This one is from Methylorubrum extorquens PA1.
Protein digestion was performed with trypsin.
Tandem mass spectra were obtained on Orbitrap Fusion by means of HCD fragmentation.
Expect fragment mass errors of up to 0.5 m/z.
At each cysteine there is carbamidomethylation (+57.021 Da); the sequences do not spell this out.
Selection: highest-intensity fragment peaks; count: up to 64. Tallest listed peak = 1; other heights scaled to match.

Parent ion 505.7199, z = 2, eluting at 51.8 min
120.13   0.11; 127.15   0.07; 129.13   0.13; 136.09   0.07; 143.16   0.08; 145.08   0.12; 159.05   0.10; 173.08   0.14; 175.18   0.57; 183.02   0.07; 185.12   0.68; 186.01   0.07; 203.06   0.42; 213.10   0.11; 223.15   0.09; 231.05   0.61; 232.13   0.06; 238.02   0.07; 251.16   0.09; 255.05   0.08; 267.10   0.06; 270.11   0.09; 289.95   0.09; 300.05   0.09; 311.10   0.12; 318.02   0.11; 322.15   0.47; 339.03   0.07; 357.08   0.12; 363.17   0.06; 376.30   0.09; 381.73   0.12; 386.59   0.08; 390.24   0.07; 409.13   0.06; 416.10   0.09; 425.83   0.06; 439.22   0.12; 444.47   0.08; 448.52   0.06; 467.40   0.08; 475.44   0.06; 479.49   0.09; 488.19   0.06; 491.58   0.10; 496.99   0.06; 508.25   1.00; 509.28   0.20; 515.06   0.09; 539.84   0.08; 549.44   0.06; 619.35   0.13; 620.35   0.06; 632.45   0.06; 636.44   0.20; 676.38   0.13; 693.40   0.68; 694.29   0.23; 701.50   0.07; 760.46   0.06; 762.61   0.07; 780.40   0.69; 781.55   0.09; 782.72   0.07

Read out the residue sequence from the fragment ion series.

The neutral mass of the precursor (m/z 505.7199, 2+) is 1009.425 Da.

y series, C-terminal end first, starting from the mass of water plus a proton (19.018):
y1 175.18: +156.16 = R
y2 322.15: +146.97 = F
y3 508.25: +186.10 = W
y4 636.44: +128.19 = K/Q
y5 693.40: +56.96 = G
y6 780.40: +87.00 = S
Last y ion to MH+: 230.03 = possibly D + D, or E + T, or M + V

b series from the N-terminal end, starting value H+ (1.007):
b2 231.05: +230.04 = possibly D + D, or E + T, or M + V
b3 318.02: +86.97 = S

What the steps support is <gap 230.04>SG(K/Q)WFR; they leave the rest open.

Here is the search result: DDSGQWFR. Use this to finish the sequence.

230.04: DD, 230.054 by calculation
Total: 1009.425 Da calculated, 1009.425 Da from the precursor.

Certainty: confident, 99%
Marked peaks: 175.18 = y1 | 322.15 = y2 | 508.25 = y3 | 636.44 = y4 | 693.40 = y5 | 780.40 = y6 | 231.05 = b2 | 318.02 = b3 | 619.35 = y4-NH3 | 213.10 = b2-H2O | 300.05 = b3-H2O | 357.08 = b4-H2O | 203.06 = a2 | 120.13 = immonium F | 159.05 = immonium W | 509.28 = y3+i | 620.35 = y4-NH3+i | 694.29 = y5+i | 781.55 = y6+i